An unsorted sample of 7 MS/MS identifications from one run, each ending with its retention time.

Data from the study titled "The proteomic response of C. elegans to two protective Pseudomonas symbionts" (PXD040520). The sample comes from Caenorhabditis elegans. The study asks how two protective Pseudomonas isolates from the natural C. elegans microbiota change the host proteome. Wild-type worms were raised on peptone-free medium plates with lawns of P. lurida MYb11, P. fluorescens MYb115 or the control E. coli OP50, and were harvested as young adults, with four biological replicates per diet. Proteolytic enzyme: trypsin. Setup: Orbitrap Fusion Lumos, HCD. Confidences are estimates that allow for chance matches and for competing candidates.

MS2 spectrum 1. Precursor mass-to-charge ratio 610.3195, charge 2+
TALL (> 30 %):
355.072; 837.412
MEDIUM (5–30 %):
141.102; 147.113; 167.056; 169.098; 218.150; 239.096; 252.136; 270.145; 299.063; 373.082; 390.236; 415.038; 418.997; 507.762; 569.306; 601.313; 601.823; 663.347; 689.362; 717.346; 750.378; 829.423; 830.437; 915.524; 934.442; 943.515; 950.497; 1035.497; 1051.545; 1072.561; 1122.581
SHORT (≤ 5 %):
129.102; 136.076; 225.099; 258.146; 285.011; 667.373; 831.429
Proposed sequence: PATISSSWTAAK
ID confidence: 0.99
Fragment ions:
y1-18 129.102
a2 141.102
y1 147.113
b2 169.098
y2 218.150
b3-18 252.136
b3 270.145
y4 390.236
p-18^2+ 601.313
y6 663.347
y7 750.378
y8 837.412
y9 950.497
y10 1051.545
y11 1122.581
Eluted at 74.9 min

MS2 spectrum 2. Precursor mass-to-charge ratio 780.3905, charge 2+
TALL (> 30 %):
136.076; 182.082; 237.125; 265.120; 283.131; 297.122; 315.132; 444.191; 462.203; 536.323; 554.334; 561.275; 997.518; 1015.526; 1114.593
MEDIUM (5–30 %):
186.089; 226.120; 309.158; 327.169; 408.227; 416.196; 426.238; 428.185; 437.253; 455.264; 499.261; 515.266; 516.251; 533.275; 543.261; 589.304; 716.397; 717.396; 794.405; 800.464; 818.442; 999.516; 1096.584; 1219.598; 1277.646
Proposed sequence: EGQFVKPQTVYTY
ID confidence: 0.99
Fragment ions:
imm(Y) 136.076
y1 182.082
internal-GQ 186.089
internal-PQ 226.120
y2-18 265.120
y2 283.131
b3-18 297.122
internal-PQT-18 309.158
b3 315.132
internal-PQT 327.169
internal-PQTV 426.238
y3-18 428.185
b4-18 444.191
internal-KPQT 455.264
b4 462.203
b9-18^2+ 499.261
a5 533.275
b5-18 543.261
b5 561.275
internal-PQTVY 589.304
b9-18 997.518
y8 999.516
b9 1015.526
b10-18 1096.584
b10 1114.593
b11 1277.646
Eluted at 99.7 min

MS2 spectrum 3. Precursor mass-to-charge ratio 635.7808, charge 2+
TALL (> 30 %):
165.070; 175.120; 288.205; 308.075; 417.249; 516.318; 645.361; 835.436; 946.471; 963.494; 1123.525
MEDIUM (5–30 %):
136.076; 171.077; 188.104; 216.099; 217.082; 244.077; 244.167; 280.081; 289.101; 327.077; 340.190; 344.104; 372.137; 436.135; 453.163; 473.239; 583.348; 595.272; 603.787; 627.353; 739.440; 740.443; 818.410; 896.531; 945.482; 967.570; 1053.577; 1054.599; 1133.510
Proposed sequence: M(+15.99)C(+57.02)QW(+3.99)EVEIR
ID confidence: 0.90
Fragment ions:
y1 175.120
b2-64 244.077
a2 280.081
y2 288.205
internal-C(+57.02)Q 289.101
b2 308.075
b3-64 372.137
y3 417.249
b3 436.135
y4 516.318
p-64^2+ 603.787
y5-18 627.353
y5 645.361
y6-17 818.410
y6 835.436
y7-18 945.482
y7-17 946.471
y7 963.494
y8 1123.525
Eluted at 89.0 min

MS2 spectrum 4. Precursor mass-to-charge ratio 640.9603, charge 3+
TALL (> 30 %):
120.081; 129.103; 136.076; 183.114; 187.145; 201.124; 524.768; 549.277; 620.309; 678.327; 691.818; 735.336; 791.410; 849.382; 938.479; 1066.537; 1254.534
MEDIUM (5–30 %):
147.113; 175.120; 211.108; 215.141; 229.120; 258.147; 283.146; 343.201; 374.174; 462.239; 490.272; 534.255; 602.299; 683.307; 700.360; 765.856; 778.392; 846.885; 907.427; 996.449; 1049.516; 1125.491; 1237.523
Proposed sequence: EVYFKEEFNDASWEK
ID confidence: 0.99
Fragment ions:
imm(F) 120.081
y1-18 129.103
imm(Y) 136.076
y1 147.113
a2 201.124
b2-18 211.108
b2 229.120
y2-18 258.147
b3-18 374.174
y3 462.239
internal-FKEE 534.255
y4 549.277
y5-18 602.299
y5 620.309
y11-17^2+ 683.307
y11^2+ 691.818
y6 735.336
y13^2+ 846.885
y7 849.382
b7-18 907.427
y8 996.449
y9 1125.491
y10 1254.534
Eluted at 110.5 min

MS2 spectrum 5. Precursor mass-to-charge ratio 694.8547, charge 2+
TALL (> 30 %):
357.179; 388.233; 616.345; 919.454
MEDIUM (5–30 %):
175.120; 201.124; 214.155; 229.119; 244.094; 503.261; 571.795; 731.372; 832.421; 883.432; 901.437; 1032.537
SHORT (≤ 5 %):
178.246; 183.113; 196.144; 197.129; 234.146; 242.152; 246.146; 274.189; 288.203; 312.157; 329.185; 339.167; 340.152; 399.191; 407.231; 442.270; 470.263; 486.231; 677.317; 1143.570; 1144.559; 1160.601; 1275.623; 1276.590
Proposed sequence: LDQISTDLN(+0.98)NVR
ID confidence: 0.98
Fragment ions:
y1 175.120
a2 201.124
internal-QI-28 214.155
b2 229.119
internal-QI 242.152
internal-DQ 244.094
y2 274.189
a3 329.185
b3-18 339.167
b3-17 340.152
b3 357.179
y3 388.233
a4 442.270
b4 470.263
y4-17 486.231
y4 503.261
y10-18^2+ 571.795
y5 616.345
y6 731.372
y7 832.421
y8-18 901.437
y8 919.454
y9 1032.537
y10-17 1143.570
y10 1160.601
y11 1275.623
Eluted at 87.6 min

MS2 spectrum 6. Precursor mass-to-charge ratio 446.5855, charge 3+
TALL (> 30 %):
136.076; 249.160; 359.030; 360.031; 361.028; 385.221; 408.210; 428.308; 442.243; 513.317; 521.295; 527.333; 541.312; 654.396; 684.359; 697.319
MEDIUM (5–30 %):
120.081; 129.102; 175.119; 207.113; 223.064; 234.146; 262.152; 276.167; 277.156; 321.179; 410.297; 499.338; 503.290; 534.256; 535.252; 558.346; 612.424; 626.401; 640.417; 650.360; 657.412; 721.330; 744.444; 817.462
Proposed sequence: RLN(+0.98)GVIYISSSK
ID confidence: 0.98
Fragment ions:
y1-18 129.102
imm(Y) 136.076
y2 234.146
internal-IY-28 249.160
b5-18^2+ 262.152
internal-IY 277.156
y3 321.179
b3 385.221
y4 408.210
b4 442.243
y5-18 503.290
a5 513.317
y5 521.295
b5 541.312
a6 626.401
b6 654.396
y6 684.359
b7 817.462
Eluted at 84.6 min

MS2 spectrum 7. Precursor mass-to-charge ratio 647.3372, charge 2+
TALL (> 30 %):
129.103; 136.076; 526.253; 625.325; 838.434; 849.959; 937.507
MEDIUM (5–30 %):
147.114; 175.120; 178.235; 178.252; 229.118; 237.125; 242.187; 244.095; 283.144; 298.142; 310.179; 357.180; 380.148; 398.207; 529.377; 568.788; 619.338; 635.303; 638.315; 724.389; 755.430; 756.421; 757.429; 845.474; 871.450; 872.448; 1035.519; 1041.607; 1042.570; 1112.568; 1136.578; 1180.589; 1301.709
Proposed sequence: LN(+0.98)QVNVVSEYK
ID confidence: 0.99
Fragment ions:
y1-18 129.103
imm(Y) 136.076
y1 147.114
b2 229.118
y2 310.179
b3 357.180
internal-SEY 380.148
y4 526.253
y5 625.325
y6 724.389
y7 838.434
y8 937.507
y10 1180.589
Eluted at 89.8 min